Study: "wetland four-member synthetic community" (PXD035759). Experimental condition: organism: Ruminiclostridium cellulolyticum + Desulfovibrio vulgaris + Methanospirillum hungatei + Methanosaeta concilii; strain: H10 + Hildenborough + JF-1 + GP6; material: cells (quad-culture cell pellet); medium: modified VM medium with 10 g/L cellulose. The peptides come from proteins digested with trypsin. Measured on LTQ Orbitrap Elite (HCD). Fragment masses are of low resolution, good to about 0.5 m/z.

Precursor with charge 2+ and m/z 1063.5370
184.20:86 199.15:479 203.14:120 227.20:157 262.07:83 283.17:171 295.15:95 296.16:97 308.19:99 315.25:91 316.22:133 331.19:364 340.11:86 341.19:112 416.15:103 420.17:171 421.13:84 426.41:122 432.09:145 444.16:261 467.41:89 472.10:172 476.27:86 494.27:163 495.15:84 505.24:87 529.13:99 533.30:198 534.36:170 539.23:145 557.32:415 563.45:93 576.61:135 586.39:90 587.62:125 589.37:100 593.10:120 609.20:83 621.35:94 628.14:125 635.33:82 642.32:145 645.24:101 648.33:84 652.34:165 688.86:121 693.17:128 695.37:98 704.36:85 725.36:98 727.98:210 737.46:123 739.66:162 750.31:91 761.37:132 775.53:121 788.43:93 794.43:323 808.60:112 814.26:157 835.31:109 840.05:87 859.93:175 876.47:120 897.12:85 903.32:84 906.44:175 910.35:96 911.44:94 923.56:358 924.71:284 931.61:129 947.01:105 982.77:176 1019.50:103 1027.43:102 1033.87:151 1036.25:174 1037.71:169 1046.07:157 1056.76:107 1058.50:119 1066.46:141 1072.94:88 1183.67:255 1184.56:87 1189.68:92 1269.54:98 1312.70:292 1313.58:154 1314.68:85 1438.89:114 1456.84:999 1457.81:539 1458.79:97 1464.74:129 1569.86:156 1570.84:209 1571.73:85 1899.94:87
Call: LLSDQIGSEFIEGGFLSADK
P(correct): 99%
Next best: -
Modified residues: none | Calculated mass: 2125.0579 Da | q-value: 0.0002 | Observed mass: 2125.059 Da | Order not fixed by the main ion series: S3-Q5, G7-S8, F10-I11, G14-F15, S17-A18, D19-K20
Assigned peaks: 262.07 y2 | 420.17 y4 | 533.30 y5 | 737.46 y7 | 794.43 y8 | 923.56 y9 | 1183.67 y11 | 1312.70 y12 | 1456.84 y14 | 1569.86 y15 | 1899.94 y18 | 227.20 b2 | 557.32 b5 | 814.26 b8 | 315.25 y3-H2O | 316.22 y3-NH3 | 906.44 y9-NH3 | 1019.50 y10-NH3 | 296.16 b3-H2O | 539.23 b5-H2O | 652.34 b6-H2O | 199.15 a2 | 642.32 a6 | 1184.56 y11 13C | 1313.58 y12 13C | 1457.81 y14 13C